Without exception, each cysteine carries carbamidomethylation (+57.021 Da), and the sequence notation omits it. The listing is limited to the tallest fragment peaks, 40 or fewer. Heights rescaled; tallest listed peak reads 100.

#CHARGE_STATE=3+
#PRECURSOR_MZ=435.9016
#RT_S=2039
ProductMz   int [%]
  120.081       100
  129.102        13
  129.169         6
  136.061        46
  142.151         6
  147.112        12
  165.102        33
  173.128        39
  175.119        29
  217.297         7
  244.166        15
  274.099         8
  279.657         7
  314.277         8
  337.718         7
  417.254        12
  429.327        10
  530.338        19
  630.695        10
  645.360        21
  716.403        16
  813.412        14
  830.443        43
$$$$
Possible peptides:
1) FQSLNADINKR (0.99)
Mods: none; Backbone bonds with an ion: 6 of 10; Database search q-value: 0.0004; Protein: Leukocyte elastase inhibitor (SERPINB1, P30740); Residues: 70-80; Order not shown by the fragments: F1-L4, N9-K10
Fragment assignments:
- imm(F), 120.081
- y1, 175.119
- y3, 417.254
- y4, 530.338
- y5, 645.360
- y6, 716.403
- y7-NH3, 813.412
- y7, 830.443

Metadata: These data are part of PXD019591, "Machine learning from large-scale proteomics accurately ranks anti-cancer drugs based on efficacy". This sample is of Homo sapiens origin. The sample: material: cancer cell line. Proteins were subjected to digestion with trypsin. The instrument was Q Exactive Plus.